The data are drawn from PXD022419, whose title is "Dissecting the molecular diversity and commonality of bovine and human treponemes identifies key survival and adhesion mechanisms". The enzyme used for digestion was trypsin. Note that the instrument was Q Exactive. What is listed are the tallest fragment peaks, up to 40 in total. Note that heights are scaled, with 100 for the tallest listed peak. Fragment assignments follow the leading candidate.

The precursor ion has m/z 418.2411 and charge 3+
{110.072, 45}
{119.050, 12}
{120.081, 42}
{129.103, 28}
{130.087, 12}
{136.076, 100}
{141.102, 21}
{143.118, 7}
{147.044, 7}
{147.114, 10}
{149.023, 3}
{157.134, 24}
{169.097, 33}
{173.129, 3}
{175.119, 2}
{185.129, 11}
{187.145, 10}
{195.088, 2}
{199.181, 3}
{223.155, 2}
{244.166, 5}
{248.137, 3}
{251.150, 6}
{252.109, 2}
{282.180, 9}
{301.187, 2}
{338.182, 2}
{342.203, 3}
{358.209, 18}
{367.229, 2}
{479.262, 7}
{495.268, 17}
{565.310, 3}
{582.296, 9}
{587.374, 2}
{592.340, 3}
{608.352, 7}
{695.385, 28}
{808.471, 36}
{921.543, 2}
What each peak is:
- 147.114: y1
- 244.166: y2
- 301.187: y3
- 358.209: y4
- 495.268: y5
- 248.137: y5^2
- 608.352: y6
- 695.385: y7
- 808.471: y8
- 129.103: y1-H2O
- 130.087: y1-NH3
- 141.102: internal PA-CO
- 157.134: internal AI-CO
- 169.097: internal PA
- 185.129: internal AI
- 195.088: internal HG
- 223.155: internal IH-CO
- 251.150: internal IH
- 252.109: internal HGG
- 282.180: internal PAI
- 338.182: internal SIH
- 110.072: Imm-H
- 136.076: Imm-Y
Candidate: YPAILSIHGGPK, firm, 99%
Modified residues: none | Chemical formula: C59H93N15O15 | Intensity explained: 78% | Bonds covered: 8 of 11 | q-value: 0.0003 | Precursor neutral mass: 1251.701 Da | Order taken from the database: Y1-I4